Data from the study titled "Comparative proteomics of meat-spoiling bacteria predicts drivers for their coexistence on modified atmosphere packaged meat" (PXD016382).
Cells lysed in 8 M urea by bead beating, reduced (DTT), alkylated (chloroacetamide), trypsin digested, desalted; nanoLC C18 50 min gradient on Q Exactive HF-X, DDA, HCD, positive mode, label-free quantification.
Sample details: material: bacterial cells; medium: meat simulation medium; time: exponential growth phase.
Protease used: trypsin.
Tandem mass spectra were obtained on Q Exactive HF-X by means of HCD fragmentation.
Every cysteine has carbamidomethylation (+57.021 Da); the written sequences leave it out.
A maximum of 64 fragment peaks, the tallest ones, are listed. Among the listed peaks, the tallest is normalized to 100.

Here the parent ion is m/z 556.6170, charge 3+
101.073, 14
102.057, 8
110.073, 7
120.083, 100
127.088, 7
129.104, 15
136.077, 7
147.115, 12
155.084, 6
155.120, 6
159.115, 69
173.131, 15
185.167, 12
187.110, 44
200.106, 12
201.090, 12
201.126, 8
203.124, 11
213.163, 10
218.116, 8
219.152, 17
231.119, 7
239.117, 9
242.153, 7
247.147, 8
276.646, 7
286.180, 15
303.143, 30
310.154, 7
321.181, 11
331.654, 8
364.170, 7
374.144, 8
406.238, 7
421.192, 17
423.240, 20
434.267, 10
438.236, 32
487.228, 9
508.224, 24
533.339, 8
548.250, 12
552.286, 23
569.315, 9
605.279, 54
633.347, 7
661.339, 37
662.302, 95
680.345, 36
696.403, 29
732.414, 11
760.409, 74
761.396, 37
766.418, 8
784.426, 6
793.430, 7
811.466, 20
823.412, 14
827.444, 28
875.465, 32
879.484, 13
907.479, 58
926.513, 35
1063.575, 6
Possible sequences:
  DREFIVFVGPSGCGK, fairly confident
Explained intensity: 55% | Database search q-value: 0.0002
Assignments:
120.083,imm(F)
662.302,y7
760.409,b6
907.479,b7
605.279,y6
187.110,y2-NH3
661.339,b5
303.143,y6 2+
508.224,y5
552.286,y11-NH3 2+
421.192,y4
219.152,int VF-CO
129.104,y1-H2O
879.484,a7
548.250,b4
147.115,y1
185.167,int IV-CO
732.414,a6
213.163,int IV
331.654,y7 2+
247.147,int VF
102.057,imm(E)
364.170,y3
633.347,a5
127.088,int GP-CO
155.084,int GP
1063.575,b9
Probably co-isolated: SVVMYVLSSK/2 at m/z 556.81, with b3 286.180, y3 321.181, y4 434.267, y5 533.339, y6 696.403, y7 827.444, y8 926.513